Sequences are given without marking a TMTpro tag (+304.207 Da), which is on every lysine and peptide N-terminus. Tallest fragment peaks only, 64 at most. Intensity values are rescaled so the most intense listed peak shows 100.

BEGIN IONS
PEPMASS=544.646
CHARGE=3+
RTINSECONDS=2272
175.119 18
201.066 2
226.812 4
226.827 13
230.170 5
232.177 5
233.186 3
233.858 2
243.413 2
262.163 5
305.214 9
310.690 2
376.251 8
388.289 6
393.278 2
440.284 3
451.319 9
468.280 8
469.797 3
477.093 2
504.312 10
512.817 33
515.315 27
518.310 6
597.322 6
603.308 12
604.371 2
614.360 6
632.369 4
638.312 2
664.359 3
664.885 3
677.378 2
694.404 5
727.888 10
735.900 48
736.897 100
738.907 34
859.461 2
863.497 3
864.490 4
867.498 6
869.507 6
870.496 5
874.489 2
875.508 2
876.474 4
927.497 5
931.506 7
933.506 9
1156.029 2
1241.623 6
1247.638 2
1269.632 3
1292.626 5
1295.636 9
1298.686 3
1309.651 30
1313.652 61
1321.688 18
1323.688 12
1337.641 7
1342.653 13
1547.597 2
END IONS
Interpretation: YEKPTTER
Certainty: probable, 85%
Modified residues: only the fixed ones
Theoretical neutral mass: 1630.9176 Da
Intensity explained: 15%
Bonds covered: 6 of 7
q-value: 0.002
Precursor neutral mass: 1630.916 Da
Specificity: one end was not made by the enzyme
Order not shown by the fragments: P4-T5
Assignments: 515.315 -> b3++; 175.119 -> y1+; 603.308 -> y5+; 305.214 -> cleaved tag; 468.280 -> b1+; 614.360 -> b5++; 518.310 -> y6++; 597.322 -> b2+; 664.885 -> b6++; 440.284 -> a1+

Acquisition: Protein digestion was performed with trypsin. The instrument was Orbitrap Fusion Lumos.